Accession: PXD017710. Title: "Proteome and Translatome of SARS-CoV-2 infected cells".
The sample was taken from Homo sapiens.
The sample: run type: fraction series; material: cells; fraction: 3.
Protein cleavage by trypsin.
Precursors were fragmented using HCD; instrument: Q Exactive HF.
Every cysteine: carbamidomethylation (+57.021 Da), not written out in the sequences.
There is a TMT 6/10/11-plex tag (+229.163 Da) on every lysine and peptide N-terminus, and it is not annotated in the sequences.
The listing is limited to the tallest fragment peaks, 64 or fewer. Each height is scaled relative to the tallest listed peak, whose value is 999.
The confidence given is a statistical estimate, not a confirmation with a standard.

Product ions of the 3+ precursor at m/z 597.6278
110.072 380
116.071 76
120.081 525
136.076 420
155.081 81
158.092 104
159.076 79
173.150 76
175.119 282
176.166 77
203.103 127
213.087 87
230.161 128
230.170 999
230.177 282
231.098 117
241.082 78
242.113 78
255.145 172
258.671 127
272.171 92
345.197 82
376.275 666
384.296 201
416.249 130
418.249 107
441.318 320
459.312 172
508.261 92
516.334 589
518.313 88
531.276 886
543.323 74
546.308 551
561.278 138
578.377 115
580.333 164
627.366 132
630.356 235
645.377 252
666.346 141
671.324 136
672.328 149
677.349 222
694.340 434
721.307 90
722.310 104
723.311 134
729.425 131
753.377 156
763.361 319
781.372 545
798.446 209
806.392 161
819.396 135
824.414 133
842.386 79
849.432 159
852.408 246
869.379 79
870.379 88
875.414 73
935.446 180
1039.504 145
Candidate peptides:
1. WDYSATEEGM(+15.99)K (99%)
Modifications: oxidation on M10; Molecular formula: C73[13C]8H121N15[15N]2O26S; Bond coverage: 7 of 10; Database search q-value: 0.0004; From protein: Lariat debranching enzyme (DBR1, Q9UK59); Location: 315-325; Species: Homo sapiens; Residues whose order the peaks leave open: T6-E8, G9-M10
Matched peaks: 136.08 immonium Y; 230.17 tag ion; 376.28 y1; 416.25 b1; 459.31 y2-CH4SO; 516.33 y3-CH4SO; 531.28 b2; 580.33 y3; 645.38 y4-CH4SO; 666.35 a3; 694.34 b3; 753.38 a4; 763.36 b4-H2O; 781.37 b4; 824.41 a5; 852.41 b5; 935.45 b6-H2O